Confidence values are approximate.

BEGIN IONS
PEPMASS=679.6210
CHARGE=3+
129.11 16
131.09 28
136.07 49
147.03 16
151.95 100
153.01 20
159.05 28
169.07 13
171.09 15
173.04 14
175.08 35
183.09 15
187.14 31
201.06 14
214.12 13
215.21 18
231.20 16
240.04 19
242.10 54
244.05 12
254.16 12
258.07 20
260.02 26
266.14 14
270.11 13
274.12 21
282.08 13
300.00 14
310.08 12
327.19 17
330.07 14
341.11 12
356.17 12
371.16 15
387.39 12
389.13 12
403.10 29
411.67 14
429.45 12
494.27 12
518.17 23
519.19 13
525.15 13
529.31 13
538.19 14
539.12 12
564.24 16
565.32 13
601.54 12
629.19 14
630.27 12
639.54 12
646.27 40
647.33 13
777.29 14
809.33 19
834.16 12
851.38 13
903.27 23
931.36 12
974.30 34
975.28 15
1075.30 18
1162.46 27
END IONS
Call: SATLSSTESTAS[+79.9663]GMQDEVR [moderate]; else SATLSSTEST[+79.9663]ASGMQDEVR [very low]
Protein: A-kinase anchor protein 12 (Akap12, Q9WTQ5)
Peak identities, assuming the first: 175.08 -> y(1) | 274.12 -> y(2) | 403.10 -> y(3) | 518.17 -> y(4) | 646.27 -> y(5) | 159.05 -> b(2) | 260.02 -> b(3) | 187.14 -> b(4)^2 | 629.19 -> y(5)-NH3 | 903.27 -> y(8)-H3PO4 | 538.19 -> y(10)-H3PO4^2 | 242.10 -> b(3)-H2O | 389.13 -> y(6)^2 or b(8)^2 | 777.29 -> y(6) or b(8) | 1162.46 -> b(13)-H3PO4 or y(11)-H3PO4

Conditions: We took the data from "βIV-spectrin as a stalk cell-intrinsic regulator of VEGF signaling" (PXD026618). The biological material was derived from Mus musculus. Recorded for this sample: material: endothelial cells; extract: phosphopeptide enrichment, TiO2. Instrument used: Orbitrap Fusion Lumos. Expect fragment mass errors of up to 0.5 m/z.